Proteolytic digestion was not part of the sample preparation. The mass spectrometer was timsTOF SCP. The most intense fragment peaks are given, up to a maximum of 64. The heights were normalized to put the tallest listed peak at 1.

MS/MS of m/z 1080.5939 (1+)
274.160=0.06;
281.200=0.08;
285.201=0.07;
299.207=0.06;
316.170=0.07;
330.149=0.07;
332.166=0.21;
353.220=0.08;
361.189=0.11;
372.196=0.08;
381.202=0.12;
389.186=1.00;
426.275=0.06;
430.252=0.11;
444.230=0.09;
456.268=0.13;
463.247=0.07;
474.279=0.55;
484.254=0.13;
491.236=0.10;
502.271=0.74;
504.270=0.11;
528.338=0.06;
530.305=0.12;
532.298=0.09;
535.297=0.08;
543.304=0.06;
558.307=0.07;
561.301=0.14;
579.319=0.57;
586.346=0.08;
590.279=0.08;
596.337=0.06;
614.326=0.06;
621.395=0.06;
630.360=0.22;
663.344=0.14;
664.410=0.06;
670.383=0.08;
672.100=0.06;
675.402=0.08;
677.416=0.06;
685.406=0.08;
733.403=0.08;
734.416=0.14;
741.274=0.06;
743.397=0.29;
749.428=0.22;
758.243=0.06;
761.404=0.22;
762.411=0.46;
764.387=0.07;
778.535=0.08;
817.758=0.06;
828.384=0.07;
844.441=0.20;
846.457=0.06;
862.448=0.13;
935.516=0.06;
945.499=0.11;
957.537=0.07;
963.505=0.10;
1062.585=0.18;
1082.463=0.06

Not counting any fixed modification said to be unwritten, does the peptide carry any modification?
Nope.

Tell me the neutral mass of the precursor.
Neutral mass: 1079.587 Da; formula: (m/z − 1.00728) × 1.

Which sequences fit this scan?
  SLMGIKMTTV, 0.99

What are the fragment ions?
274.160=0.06 none;
281.200=0.08 none;
285.201=0.07 none;
299.207=0.06 internal GIK;
316.170=0.07 none;
330.149=0.07 none;
332.166=0.21 b3;
353.220=0.08 none;
361.189=0.11 a4;
372.196=0.08 none;
381.202=0.12 none;
389.186=1.00 b4;
426.275=0.06 none;
430.252=0.11 internal MGIK;
444.230=0.09 none;
456.268=0.13 none;
463.247=0.07 none;
474.279=0.55 a5;
484.254=0.13 b5-H2O;
491.236=0.10 none;
502.271=0.74 b5;
504.270=0.11 none;
528.338=0.06 none;
530.305=0.12 none;
532.298=0.09 none;
535.297=0.08 none;
543.304=0.06 none;
558.307=0.07 none;
561.301=0.14 y5-H2O;
579.319=0.57 y5;
586.346=0.08 none;
590.279=0.08 none;
596.337=0.06 none;
614.326=0.06 none;
621.395=0.06 none;
630.360=0.22 b6;
663.344=0.14 none;
664.410=0.06 none;
670.383=0.08 none;
672.100=0.06 none;
675.402=0.08 none;
677.416=0.06 none;
685.406=0.08 none;
733.403=0.08 a7;
734.416=0.14 none;
741.274=0.06 none;
743.397=0.29 b7-H2O;
749.428=0.22 y7;
758.243=0.06 none;
761.404=0.22 b7;
762.411=0.46 none;
764.387=0.07 none;
778.535=0.08 none;
817.758=0.06 none;
828.384=0.07 none;
844.441=0.20 b8-H2O;
846.457=0.06 none;
862.448=0.13 b8;
935.516=0.06 a9;
945.499=0.11 b9-H2O;
957.537=0.07 none;
963.505=0.10 b9;
1062.585=0.18 prec-H2O;
1082.463=0.06 none

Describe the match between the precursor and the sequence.
A theoretical m/z of 1080.5792 puts the error at +13.6 ppm.

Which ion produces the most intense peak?
It is b4 at m/z 389.186: the first 4 residues (SLMG), charge 1+.

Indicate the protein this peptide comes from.
Ankyrin repeat domain-containing protein 17 (ANKRD17, O75179), residues 1831 to 1840.

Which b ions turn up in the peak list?
b3, b4, b5, b6, b7, b8 and b9.